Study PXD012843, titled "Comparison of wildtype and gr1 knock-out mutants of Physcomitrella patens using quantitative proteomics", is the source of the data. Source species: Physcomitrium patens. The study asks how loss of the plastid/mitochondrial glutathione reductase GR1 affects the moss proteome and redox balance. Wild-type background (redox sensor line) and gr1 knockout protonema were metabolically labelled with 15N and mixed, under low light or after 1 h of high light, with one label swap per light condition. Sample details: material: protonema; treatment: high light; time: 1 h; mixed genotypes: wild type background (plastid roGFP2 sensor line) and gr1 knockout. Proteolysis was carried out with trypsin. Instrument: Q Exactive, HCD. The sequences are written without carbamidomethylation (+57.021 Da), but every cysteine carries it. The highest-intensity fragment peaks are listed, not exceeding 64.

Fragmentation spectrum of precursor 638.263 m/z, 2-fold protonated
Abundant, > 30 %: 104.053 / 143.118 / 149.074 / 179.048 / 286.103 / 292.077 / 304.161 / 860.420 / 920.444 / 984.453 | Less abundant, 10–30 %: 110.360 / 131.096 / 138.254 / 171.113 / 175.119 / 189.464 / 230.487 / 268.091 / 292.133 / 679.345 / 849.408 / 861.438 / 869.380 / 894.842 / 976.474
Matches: {"MCASM[+15.9949]FIDER": "probable"}
Modifications: oxidation on M5; Chemical formula: C51H82N14O18S3; Theoretical neutral mass: 1274.5094 Da; Matched intensity: 38%; Bonds covered: 4 of 9; Precursor neutral mass: 1274.511 Da
Fragment assignments: 304.161 [y2]; 292.077 [b2]; 104.053 [immonium M]; 920.444 [y8-64]; 984.453 [y8]; 849.408 [y7-64]; 679.345 [y5]; 175.119 [y1]